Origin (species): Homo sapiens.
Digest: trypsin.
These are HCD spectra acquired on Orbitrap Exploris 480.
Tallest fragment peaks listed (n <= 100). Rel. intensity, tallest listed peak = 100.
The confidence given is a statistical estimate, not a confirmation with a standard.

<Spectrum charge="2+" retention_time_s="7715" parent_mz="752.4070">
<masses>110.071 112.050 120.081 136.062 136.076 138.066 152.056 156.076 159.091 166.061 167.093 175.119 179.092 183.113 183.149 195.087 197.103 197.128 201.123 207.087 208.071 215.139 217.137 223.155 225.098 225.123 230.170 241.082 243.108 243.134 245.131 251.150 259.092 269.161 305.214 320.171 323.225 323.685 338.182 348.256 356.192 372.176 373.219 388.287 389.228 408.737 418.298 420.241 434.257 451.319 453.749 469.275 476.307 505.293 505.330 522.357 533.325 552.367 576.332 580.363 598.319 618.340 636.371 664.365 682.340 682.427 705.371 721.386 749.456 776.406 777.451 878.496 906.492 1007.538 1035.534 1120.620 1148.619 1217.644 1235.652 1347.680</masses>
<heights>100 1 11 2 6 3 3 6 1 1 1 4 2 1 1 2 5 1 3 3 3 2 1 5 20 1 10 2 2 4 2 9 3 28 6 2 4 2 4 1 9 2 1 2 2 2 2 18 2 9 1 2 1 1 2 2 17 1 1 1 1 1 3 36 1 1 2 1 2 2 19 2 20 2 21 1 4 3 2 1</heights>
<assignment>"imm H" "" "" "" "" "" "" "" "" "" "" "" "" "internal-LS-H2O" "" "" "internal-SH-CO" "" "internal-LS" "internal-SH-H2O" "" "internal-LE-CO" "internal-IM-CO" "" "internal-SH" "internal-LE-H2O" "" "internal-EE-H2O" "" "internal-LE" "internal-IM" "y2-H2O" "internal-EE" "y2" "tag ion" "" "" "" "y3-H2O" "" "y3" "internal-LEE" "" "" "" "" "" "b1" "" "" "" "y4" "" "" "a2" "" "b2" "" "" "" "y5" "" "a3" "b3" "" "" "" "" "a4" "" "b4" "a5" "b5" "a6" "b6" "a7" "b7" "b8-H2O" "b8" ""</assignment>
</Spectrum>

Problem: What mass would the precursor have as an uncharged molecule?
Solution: 1502.799 Da, the result of (m/z minus 1.00728) times 2.

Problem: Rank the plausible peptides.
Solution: [TMTpro]-DIMLEELSHL
Certainty: 99%
Not ruled out: none close

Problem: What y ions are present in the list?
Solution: y2, y3, y4 and y5.

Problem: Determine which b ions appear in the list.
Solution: b1, b2, b3, b4, b5, b6, b7 and b8.

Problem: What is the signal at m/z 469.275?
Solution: m/z 469.275 is y4: the last 4 residues (LSHL), charge 1+.

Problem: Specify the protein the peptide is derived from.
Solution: Myozenin-2 (MYOZ2, Q9NPC6), residues 41 to 50.